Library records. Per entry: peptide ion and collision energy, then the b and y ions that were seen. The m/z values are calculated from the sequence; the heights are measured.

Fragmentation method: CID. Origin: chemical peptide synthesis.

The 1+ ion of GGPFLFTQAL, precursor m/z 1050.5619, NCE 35
359.171 20 b4
472.255 70 b5
579.314 60 y5
619.324 270 b6
692.398 80 y6
720.372 170 b7
848.430 450 b8
919.467 999 b9
936.519 130 y8
993.540 20 y9

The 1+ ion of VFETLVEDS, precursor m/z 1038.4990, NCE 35
376.187 20 b3
449.188 10 y4
477.234 30 b4
562.272 120 y5
590.318 410 b5
663.320 80 y6
689.387 809 b6
792.362 70 y7
818.429 599 b7
933.456 999 b8

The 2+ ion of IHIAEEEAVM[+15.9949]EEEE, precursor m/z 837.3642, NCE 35
277.103 60 y2
364.234 10 b3
406.146 80 y3
447.222 10 b8^2+
535.188 140 y4
564.314 50 b5
570.274 20 b10^2+
634.795 70 b11^2+
682.224 360 y5
693.357 100 b6
699.316 250 b12^2+
763.838 999 b13^2+
781.292 140 y6
822.399 110 b7
852.329 40 y7
893.436 220 b8
981.372 50 y8
992.505 689 b9
1110.414 10 y9
1139.540 330 b10
1268.583 160 b11
1310.494 20 y11
1397.625 250 b12

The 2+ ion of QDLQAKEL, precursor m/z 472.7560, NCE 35
244.093 160 b2
261.145 130 y2
294.671 60 y5^2+
342.687 120 b6^2+
351.213 90 y6^2+
357.177 260 b3
389.239 699 y3
407.209 999 b7^2+
408.727 50 y7^2+
460.277 819 y4
485.235 80 b4
556.273 130 b5
588.335 260 y5
684.367 180 b6
701.419 250 y6
813.410 250 b7
816.446 40 y7

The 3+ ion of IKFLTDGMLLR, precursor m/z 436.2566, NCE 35
175.119 60 y1
201.147 120 y3^2+
242.186 130 b2
266.667 60 y4^2+
288.203 629 y2
295.178 60 y5^2+
302.197 70 b5^2+
352.692 80 y6^2+
359.710 220 b6^2+
388.221 70 b7^2+
389.255 30 b3
401.287 999 y3
403.215 170 y7^2+
453.741 130 b8^2+
502.339 90 b4
510.283 90 b9^2+
532.328 130 y4
533.292 280 y9^2+
566.825 10 b10^2+
589.349 210 y5
597.339 170 y10^2+
603.386 70 b5
704.376 90 y6
718.413 80 b6
775.435 80 b7
805.424 50 y7
906.475 70 b8

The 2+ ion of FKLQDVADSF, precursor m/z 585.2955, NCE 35
166.086 81 y1
253.118 540 y2
276.171 203 b2
368.145 162 y3
389.255 67 b3
401.727 40 b7^2+
439.182 324 y4
459.240 243 b8^2+
502.756 904 b9^2+
511.761 67 y9^2+
517.313 432 b4
538.251 175 y5
632.340 230 b5
653.278 310 y6
731.409 999 b6
781.336 81 y7
802.446 635 b7
894.420 364 y8
917.473 729 b8
1004.505 513 b9
1022.515 40 y9

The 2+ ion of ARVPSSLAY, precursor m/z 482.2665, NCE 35
182.081 340 y1
228.146 10 b2
253.118 160 y2
327.214 50 b3
356.211 100 b7^2+
366.202 10 y3
391.730 999 b8^2+
511.299 10 b5
598.331 20 b6
637.319 60 y6
711.415 310 b7
736.388 20 y7
782.452 799 b8

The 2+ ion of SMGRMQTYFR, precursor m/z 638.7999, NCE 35
219.080 71 b2
276.101 35 b3
322.187 129 y2
357.682 24 y5^2+
396.678 24 b7^2+
423.202 24 y6^2+
432.202 294 b4
478.210 94 b8^2+
485.251 259 y3
501.253 82 y7^2+
529.764 212 y8^2+
551.744 106 b9^2+
563.243 129 b5
586.298 470 y4
595.284 176 y9^2+
691.301 270 b6
714.357 447 y5
792.349 259 b7
845.397 999 y6
955.412 599 b8
1001.499 12 y7
1058.520 47 y8
1102.481 752 b9

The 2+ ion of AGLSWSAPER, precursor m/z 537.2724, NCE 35
175.119 20 y1
242.150 70 b3
329.182 140 b4
373.185 30 y6^2+
401.214 599 y3
416.701 50 y7^2+
472.251 549 y4
473.243 260 y8^2+
501.754 30 y9^2+
515.261 270 b5
559.283 999 y5
602.293 150 b6
673.330 180 b7
745.363 589 y6
832.395 460 y7
899.426 30 b9
945.479 10 y8

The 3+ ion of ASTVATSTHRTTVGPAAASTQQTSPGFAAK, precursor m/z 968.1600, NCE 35
289.187 20 y3
295.668 30 y6^2+
339.184 20 y7^2+
359.193 10 b4
428.712 20 b9^2+
430.230 20 b5
436.255 60 y4
493.277 30 y5
506.762 50 b10^2+
517.767 10 y10^2+
531.277 20 b6
557.286 30 b11^2+
568.291 40 y11^2+
590.330 500 y6
607.810 100 b12^2+
611.807 20 y12^2+
618.309 20 b7
647.325 50 y13^2+
657.344 190 b13^2+
677.362 290 y7
682.844 60 y14^2+
685.855 160 b14^2+
718.362 30 y15^2+
719.357 50 b8
734.381 70 b15^2+
766.889 230 y16^2+
769.900 360 b16^2+
778.409 290 y8
795.400 280 y17^2+
805.418 410 b17^2+
840.937 999 b18^2+
844.934 50 y18^2+
856.416 140 b9
884.453 350 b19^2+
895.458 60 y19^2+
906.468 330 y9
934.977 220 b20^2+
945.981 210 y20^2+
999.006 290 b21^2+
1012.517 60 b10
1024.032 190 y21^2+
1034.526 190 y10
1063.035 410 b22^2+
1092.561 310 y22^2+
1113.565 220 b11
1135.574 310 y11
1143.085 260 y23^2+
1157.075 470 b24^2+
1186.601 440 y24^2+
1205.601 60 b25^2+
1214.612 70 b12
1222.606 480 y12
1234.112 120 b26^2+
1237.125 460 y25^2+
1272.644 539 y26^2+
1293.643 320 y13
1307.646 210 b27^2+
1313.681 360 b13
1322.178 90 y27^2+
1343.165 70 b28^2+
1364.680 170 y14
1370.702 220 b14
1372.702 90 y28^2+
1378.684 210 b29^2+
1532.770 100 y16
1538.792 30 b16
1589.792 140 y17
1609.829 30 b17
1680.866 40 b18
1688.860 30 y18
1789.908 20 y19

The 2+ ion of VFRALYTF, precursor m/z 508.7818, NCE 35
166.086 386 y1
247.144 68 b2
267.134 613 y2
375.719 23 b6^2+
403.245 204 b3
426.242 363 b7^2+
430.197 500 y3
474.282 45 b4
587.366 931 b5
614.318 68 y5
750.430 908 b6
770.420 182 y6
851.477 999 b7

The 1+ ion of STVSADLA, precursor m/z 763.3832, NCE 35
375.187 29 b4
389.203 14 y4
446.225 71 b5
476.235 157 y5
561.251 400 b6
575.304 143 y6
674.336 999 b7